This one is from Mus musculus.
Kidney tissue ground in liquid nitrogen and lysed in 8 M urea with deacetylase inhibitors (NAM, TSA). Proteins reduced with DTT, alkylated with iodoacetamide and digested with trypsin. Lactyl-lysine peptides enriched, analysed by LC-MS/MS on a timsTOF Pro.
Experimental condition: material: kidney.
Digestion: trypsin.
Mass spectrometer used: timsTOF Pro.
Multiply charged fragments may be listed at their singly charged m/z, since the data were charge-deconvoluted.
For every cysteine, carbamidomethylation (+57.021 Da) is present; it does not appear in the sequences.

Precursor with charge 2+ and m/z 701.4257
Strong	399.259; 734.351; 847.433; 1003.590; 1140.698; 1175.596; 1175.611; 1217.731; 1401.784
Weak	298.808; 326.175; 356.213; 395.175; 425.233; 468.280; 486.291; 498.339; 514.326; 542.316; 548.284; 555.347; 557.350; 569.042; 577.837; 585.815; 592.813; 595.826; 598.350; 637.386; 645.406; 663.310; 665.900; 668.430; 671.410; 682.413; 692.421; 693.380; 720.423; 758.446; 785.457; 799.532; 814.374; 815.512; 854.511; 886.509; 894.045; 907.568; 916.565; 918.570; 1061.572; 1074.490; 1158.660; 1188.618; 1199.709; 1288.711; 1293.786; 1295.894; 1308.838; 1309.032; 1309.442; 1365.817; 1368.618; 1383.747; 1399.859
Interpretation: ALK(hib)STLGFPLIR, 90%
Precursor mass error: -1.6 ppm | Backbone bonds with an ion: 7 of 11 | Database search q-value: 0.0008 | Taxon: Mus musculus | Observed mass: 1400.837 Da
Annotated peaks:
y4 498.34
y5 645.41
y7 815.51
y8 916.57
y9 1003.59
y10 1217.73
y11^2 665.90
b3 399.26
b4 486.29
y10-H2O 1199.71
b4-H2O 468.28
b6-H2O 682.41
b8-H2O 886.51
p-H2O^2 692.42